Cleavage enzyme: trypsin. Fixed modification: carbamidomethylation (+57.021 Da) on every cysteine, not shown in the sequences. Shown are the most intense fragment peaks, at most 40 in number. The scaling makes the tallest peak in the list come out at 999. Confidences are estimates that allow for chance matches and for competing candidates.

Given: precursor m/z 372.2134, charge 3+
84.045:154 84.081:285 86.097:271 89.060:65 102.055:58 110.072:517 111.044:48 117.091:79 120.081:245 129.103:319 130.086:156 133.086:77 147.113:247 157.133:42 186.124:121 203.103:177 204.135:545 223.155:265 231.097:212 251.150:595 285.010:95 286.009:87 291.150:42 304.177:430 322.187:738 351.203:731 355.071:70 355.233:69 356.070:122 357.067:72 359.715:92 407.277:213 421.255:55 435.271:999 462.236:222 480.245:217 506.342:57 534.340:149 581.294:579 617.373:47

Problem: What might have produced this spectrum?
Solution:
* HLALVTEFGK, 99%

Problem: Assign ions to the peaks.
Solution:
435.271 b4
322.187 b3
351.203 y3
251.150 b2
581.294 y5
204.135 y2
110.072 imm(H)
304.177 b3-H2O
129.103 y1-H2O
84.081 imm(K-NH3)
86.097 imm(L/I)
223.155 a2
147.113 y1
120.081 imm(F)
462.236 y4-H2O
480.245 y4
407.277 a4
231.097 int TE
203.103 int TE-CO
130.086 y1-NH3
84.045 imm(E-H2O)
534.340 b5
186.124 y2-H2O
102.055 imm(E)
506.342 a5
617.373 b6-H2O
291.150 y5 2+